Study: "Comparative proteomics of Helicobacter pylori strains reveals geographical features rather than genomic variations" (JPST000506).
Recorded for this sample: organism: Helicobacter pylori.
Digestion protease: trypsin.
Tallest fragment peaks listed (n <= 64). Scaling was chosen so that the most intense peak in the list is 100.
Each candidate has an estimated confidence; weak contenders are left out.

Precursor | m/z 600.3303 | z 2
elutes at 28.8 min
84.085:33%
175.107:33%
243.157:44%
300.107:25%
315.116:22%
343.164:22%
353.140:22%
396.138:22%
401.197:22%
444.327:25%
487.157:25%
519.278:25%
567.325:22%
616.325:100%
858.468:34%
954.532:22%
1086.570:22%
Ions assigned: y5 519.28 | y6 616.33 | y8 858.47 | y10 1086.57 | y9-NH3 954.53 | int. DLN 343.16
Leading candidate: IDLNKPSGEVK
P(correct): 90%
Alternative assignments: nothing close
Modified residues: none | Elemental formula: C52H90N14O18 | Monoisotopic mass: 1198.6558 Da | Precursor error: -8.1 ppm | Species: Helicobacter pylori | Precursor neutral mass: 1198.646 Da | Stretches of unproven order: D2-L3, N4-K5, S7-K11